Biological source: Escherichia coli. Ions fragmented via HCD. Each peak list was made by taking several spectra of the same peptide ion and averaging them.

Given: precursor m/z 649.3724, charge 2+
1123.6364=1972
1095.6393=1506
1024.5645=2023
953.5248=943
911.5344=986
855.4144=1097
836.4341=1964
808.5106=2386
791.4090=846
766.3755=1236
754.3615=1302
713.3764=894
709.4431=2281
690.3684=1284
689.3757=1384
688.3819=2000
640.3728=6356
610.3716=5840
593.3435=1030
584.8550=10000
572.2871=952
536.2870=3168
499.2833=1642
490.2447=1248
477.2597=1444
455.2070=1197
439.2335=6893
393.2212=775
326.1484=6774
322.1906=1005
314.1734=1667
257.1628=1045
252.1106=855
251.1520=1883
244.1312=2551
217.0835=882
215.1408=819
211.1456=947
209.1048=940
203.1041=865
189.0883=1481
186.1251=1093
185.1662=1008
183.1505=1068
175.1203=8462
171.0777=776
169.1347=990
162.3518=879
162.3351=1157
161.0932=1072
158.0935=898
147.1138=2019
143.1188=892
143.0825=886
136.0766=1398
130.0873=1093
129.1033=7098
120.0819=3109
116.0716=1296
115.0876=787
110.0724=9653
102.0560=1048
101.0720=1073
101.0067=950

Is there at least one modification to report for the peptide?
No modification to report.

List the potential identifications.
EGFRVVPPAAVR - 99%

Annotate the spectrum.
- y11++, 584.86
- y1, 175.12
- precursor-H2O++, 640.37
- y6, 610.37
- immonium F, 120.08
- y8, 808.51
- y7, 709.44
- b10, 1024.56
- b6, 688.38
- b11, 1123.64
- a11, 1095.64
- b6 isotope, 689.38
- b4, 490.24
- a1, 102.06
- y2-NH3, 257.16
- y6-NH3, 593.34
- b5-NH3, 572.29
- b9, 953.52
- y1-NH3, 158.09
- b7++, 393.22